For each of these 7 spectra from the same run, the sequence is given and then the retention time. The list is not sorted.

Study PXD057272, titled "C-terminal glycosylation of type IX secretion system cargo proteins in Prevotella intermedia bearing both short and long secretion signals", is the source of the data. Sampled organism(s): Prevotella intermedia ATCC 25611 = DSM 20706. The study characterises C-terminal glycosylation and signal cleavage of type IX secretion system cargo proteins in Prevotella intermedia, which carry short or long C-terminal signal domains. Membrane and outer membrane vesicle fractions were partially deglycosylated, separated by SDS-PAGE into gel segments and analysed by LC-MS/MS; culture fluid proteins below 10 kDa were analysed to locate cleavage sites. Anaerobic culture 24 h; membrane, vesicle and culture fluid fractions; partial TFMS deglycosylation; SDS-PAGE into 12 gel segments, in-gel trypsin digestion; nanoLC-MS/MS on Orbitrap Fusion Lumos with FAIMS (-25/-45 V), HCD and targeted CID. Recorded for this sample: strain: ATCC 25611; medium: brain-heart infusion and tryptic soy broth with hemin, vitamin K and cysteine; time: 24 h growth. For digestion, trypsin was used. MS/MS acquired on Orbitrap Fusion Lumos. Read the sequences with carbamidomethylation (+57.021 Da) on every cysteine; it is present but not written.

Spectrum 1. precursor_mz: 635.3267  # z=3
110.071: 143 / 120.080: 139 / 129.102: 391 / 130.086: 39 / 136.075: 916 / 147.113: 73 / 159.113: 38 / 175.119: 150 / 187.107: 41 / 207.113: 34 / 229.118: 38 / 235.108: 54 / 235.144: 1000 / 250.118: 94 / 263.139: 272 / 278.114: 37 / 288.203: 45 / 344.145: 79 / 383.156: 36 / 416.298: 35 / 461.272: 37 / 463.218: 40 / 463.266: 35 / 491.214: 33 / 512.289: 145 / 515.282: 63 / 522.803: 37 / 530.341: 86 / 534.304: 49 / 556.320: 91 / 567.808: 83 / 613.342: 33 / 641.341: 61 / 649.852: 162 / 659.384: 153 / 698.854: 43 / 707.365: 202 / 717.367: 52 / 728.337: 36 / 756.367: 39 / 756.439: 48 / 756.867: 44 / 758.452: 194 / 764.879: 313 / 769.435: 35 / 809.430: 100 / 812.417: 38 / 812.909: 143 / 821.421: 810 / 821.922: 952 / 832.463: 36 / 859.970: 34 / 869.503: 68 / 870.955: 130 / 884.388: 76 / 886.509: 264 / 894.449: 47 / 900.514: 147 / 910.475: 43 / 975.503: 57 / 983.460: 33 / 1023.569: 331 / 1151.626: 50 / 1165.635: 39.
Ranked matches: {"YVLDDFQHQVENKIR": "99%"}
Marked peaks: {"y1+": 175.119, "y2+": 288.203, "y3+": 416.298, "y4+": 530.341, "y5+": 659.384, "y6+": 758.452, "y7+": 886.509, "y8+": 1023.569, "y8++": 512.289, "y9+": 1151.626, "y10++": 649.852, "y11++": 707.365, "y12++": 764.879, "y13++": 821.421, "y14++": 870.955, "b2+": 263.139, "y9-NH3++": 567.808, "y10-NH3++": 641.341, "y11-NH3++": 698.854, "y12-NH3++": 756.367, "y13-H2O++": 812.417, "y13-NH3++": 812.909, "a2+": 235.144, "internal-LD": 229.118, "internal-LDD": 344.145, "internal-LDDF": 491.214, "Imm-H": 110.071, "Imm-F": 120.080, "Imm-Y": 136.075, "y12-NH3++ isotope": 756.867, "y13++ isotope": 821.922}
tR = 36.9 min

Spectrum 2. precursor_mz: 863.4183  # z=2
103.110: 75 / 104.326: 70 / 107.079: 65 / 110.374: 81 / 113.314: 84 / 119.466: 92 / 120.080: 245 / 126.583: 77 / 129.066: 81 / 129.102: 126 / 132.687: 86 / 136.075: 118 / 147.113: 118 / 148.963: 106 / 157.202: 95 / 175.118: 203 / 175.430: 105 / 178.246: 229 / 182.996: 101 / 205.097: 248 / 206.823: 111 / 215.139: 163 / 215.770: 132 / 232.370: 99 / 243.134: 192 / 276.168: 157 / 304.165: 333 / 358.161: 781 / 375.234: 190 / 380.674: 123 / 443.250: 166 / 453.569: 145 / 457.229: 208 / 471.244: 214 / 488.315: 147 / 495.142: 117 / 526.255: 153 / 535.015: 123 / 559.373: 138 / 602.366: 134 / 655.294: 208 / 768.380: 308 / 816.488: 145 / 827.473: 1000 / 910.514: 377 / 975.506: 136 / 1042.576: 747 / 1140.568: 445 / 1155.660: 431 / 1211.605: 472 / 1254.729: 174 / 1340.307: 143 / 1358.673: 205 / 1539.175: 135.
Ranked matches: {"FGVFADDM[Oxidation]PQNIVTR": "99%"}
Marked peaks: {"y1+": 175.118, "y2+": 276.168, "y3+": 375.234, "y4+": 488.315, "y5+": 602.366, "y7+": 827.473, "b2+": 205.097, "b3+": 304.165, "y8-CH4SO+": 910.514, "y10-CH4SO+": 1140.568, "y11-CH4SO+": 1211.605, "y12-CH4SO+": 1358.673, "Imm-F": 120.080}
tR = 42.9 min

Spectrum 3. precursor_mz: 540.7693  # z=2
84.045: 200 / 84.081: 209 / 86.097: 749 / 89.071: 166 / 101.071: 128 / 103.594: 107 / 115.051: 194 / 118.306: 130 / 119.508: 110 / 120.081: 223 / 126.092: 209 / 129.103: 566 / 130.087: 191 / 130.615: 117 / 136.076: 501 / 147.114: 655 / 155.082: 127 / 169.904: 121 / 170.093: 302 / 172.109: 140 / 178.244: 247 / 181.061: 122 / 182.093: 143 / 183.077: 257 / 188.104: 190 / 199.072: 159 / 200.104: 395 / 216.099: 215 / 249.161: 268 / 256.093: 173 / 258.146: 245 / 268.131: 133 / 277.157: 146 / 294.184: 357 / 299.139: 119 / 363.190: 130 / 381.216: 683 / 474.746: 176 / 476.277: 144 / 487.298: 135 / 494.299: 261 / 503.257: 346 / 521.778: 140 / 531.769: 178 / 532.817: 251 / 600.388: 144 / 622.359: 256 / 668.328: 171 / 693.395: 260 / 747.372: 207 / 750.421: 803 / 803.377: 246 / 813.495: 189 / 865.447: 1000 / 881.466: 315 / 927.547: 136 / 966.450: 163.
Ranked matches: {"GGTDGAQLSFK": "99%"}
Marked peaks: {"y1+": 147.114, "y2+": 294.184, "y3+": 381.216, "y4+": 494.299, "y5+": 622.359, "y6+": 693.395, "y7+": 750.421, "y8+": 865.447, "b2+": 115.051, "b3+": 216.099, "y1-H2O+": 129.103, "y1-NH3+": 130.087, "y2-NH3+": 277.157, "y9-H2O++": 474.746, "y10-H2O++": 503.257, "a3+": 188.104, "prec-H2O++": 531.769, "internal-AQ-CO": 172.109, "internal-AQ": 200.104, "Imm-Q-NH3": 84.045, "Imm-K-NH3": 84.081, "Imm-L/I": 86.097, "Imm-Q": 101.071, "Imm-F": 120.081}
tR = 29.2 min

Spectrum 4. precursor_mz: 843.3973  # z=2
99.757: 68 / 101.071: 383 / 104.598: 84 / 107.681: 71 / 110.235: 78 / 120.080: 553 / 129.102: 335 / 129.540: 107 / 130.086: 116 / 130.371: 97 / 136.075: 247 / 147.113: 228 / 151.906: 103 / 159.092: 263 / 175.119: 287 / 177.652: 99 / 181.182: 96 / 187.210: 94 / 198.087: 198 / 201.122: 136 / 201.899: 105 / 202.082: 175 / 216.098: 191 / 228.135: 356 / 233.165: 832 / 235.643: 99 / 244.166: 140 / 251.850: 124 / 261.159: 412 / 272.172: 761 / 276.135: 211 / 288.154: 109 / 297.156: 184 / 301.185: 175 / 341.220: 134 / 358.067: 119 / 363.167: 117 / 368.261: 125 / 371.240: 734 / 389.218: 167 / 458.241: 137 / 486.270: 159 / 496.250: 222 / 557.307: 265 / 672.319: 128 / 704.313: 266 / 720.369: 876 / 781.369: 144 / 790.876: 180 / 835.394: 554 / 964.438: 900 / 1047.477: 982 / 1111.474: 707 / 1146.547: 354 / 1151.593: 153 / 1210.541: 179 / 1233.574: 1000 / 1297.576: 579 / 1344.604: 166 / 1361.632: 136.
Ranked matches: {"LFQSVM[Oxidation]EDYADVPR": "99%"}
Marked peaks: {"y1+": 175.119, "y2+": 272.172, "y3+": 371.240, "y4+": 486.270, "y5+": 557.307, "y6+": 720.369, "y7+": 835.394, "y8+": 964.438, "y9+": 1111.474, "y10+": 1210.541, "y11+": 1297.576, "b2+": 261.159, "b3+": 389.218, "y9-CH4SO+": 1047.477, "y10-CH4SO+": 1146.547, "y11-CH4SO+": 1233.574, "y12-CH4SO+": 1361.632, "y12-H2O++": 704.313, "b4-H2O+": 458.241, "a2+": 233.165, "internal-QS-H2O": 198.087, "internal-QS": 216.098, "internal-FQ": 276.135, "internal-FQS": 363.167, "Imm-Q": 101.071, "Imm-F": 120.080, "Imm-Y": 136.075}
tR = 39.3 min

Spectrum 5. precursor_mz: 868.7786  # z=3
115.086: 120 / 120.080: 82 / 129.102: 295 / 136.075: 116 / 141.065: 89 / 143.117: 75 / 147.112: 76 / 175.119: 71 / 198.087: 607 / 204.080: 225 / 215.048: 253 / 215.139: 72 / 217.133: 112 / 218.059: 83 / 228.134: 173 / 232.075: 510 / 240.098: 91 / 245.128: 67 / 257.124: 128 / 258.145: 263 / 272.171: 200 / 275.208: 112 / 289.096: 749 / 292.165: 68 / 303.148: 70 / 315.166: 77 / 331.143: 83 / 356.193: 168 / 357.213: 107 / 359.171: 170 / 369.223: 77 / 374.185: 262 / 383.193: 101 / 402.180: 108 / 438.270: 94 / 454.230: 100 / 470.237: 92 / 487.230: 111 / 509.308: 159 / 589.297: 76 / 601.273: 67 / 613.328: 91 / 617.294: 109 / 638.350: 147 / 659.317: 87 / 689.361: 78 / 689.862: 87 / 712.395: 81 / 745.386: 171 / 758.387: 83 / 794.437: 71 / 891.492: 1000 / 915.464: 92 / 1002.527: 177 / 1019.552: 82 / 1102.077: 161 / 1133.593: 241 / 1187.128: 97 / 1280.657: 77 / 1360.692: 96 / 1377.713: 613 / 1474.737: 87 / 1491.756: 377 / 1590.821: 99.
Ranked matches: {"ACGISGLVQQVNPFNQPGVEAYKK": "99%"}
Marked peaks: {"y1+": 147.112, "y2+": 275.208, "y3+": 438.270, "y4+": 509.308, "y5+": 638.350, "y7+": 794.437, "y8+": 891.492, "y9+": 1019.552, "y10+": 1133.593, "y11+": 1280.657, "y12+": 1377.713, "y12++": 689.361, "y13+": 1491.756, "y14+": 1590.821, "y20++": 1102.077, "y22++": 1187.128, "b2+": 232.075, "b3+": 289.096, "b4+": 402.180, "b7+": 659.317, "b8+": 758.387, "y1-H2O+": 129.102, "y9-NH3+": 1002.527, "y12-NH3+": 1360.692, "y13-NH3+": 1474.737, "y16-NH3++": 915.464, "a2+": 204.080, "a4+": 374.185, "internal-PF-CO": 217.133, "internal-CG": 218.059, "internal-VQ": 228.134, "internal-PF": 245.128, "internal-QQ": 257.124, "internal-GIS": 258.145, "internal-YK": 292.165, "internal-GISG": 315.166, "internal-CGI": 331.143, "internal-VQQ": 356.193, "internal-SGLV": 357.213, "internal-NPF": 359.171, "internal-PGVE": 383.193, "internal-PGVEA": 454.230, "internal-QQVN": 470.237, "internal-PFNQ": 487.230, "internal-PGVEAY": 617.294, "Imm-F": 120.080, "Imm-Y": 136.075, "y12++ isotope": 689.862}
tR = 44.8 min

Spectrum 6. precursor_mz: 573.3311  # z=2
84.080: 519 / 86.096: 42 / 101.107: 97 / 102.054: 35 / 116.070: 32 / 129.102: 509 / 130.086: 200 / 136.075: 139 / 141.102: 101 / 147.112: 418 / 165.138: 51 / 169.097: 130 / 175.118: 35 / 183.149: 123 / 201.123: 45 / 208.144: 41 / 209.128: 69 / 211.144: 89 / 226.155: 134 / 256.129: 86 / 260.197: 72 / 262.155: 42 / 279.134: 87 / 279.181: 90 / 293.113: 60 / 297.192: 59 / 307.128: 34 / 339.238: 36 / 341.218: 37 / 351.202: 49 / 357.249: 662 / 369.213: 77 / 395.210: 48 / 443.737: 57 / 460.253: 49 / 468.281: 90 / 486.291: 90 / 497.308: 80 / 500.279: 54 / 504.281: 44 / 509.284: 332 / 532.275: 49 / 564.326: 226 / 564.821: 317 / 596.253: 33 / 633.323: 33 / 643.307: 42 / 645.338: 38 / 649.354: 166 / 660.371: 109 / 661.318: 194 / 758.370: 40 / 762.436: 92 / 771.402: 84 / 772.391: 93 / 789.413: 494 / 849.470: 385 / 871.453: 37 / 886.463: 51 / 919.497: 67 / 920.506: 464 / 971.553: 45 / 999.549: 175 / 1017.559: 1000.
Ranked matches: {"KPASLYEPIK": "99%"}
Marked peaks: {"y1+": 147.112, "y2+": 260.197, "y3+": 357.249, "y4+": 486.291, "y5+": 649.354, "y6+": 762.436, "y7+": 849.470, "y8+": 920.506, "y9+": 1017.559, "y9++": 509.284, "b2+": 226.155, "b3+": 297.192, "b5+": 497.308, "b6+": 660.371, "b7+": 789.413, "b7++": 395.210, "b8+": 886.463, "b8++": 443.737, "b9+": 999.549, "b9++": 500.279, "y1-H2O+": 129.102, "y1-NH3+": 130.086, "y3-H2O+": 339.238, "y4-H2O+": 468.281, "b2-H2O+": 208.144, "b2-NH3+": 209.128, "b3-H2O+": 279.181, "b7-H2O+": 771.402, "b7-NH3+": 772.391, "a1+": 101.107, "a9+": 971.553, "prec-H2O++": 564.326, "prec-NH3++": 564.821, "internal-PA-CO": 141.102, "internal-PA": 169.097, "internal-PI-CO": 183.149, "internal-SL": 201.123, "internal-PI": 211.144, "internal-PAS": 256.129, "internal-YE": 293.113, "internal-PASL": 369.213, "internal-PASLY": 532.275, "internal-PASLYE": 661.318, "Imm-K-NH3": 84.080, "Imm-L/I": 86.096, "Imm-E": 102.054, "Imm-Y": 136.075}
tR = 26.0 min

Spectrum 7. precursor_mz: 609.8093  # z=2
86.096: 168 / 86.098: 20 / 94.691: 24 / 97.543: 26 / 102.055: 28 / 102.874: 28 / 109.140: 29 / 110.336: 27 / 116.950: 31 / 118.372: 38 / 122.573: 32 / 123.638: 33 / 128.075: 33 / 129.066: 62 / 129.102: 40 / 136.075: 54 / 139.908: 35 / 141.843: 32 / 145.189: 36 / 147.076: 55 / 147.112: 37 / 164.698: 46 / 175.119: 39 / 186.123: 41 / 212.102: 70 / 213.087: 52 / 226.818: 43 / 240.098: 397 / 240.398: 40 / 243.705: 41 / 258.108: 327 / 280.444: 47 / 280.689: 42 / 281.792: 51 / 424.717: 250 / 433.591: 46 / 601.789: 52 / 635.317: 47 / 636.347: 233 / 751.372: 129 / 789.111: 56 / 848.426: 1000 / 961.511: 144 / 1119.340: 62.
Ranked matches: {"EQLPDSVQFR": "99%"}
Marked peaks: {"y1+": 175.119, "y5+": 636.347, "y6+": 751.372, "y7+": 848.426, "y7++": 424.717, "y8+": 961.511, "b2+": 258.108, "b2-H2O+": 240.098, "a1+": 102.055, "internal-PD": 213.087, "Imm-L/I": 86.096}
tR = 34.4 min